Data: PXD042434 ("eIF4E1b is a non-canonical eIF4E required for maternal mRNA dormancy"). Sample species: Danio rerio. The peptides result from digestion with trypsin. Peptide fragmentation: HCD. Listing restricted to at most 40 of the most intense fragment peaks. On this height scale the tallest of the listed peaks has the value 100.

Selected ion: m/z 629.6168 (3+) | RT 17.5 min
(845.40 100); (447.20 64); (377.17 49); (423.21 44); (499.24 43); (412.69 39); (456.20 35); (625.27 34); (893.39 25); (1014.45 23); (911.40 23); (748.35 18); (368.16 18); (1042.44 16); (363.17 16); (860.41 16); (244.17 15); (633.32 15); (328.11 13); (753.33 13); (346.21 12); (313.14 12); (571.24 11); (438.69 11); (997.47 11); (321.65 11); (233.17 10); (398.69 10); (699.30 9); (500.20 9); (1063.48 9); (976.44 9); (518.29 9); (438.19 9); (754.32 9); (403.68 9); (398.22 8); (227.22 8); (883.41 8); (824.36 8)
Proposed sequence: ERHSDQASMPDDTAAQK - 99%
Modifications: none; Formula: C74H119N25O31S; Calculated monoisotopic mass: 1885.8225 Da; Intensity explained: 72%; Bond coverage: 9 of 16; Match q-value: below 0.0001; Taxon: Danio rerio; Precursor neutral mass: 1885.829 Da; Residues whose order the peaks leave open: E1-D5, T13-A14, A15-K17
Peak labels: b5++ (313.14); int PDD (328.11); y3 (346.21); b6-H2O++ (368.16); b6++ (377.17); b7-H2O++ (403.68); b7++ (412.69); b8-H2O++ (447.20); b8++ (456.20); int PDDTA (500.20); y5 (518.29); int PDDTAA (571.24); b5 (625.27); y6 (633.32); y7 (748.35); b6 (753.33); b7 (824.36); y8 (845.40); a8 (883.41); b8-H2O (893.39); b8 (911.40); y9 (976.44); a9 (1014.45); b9 (1042.44); y10 (1063.48)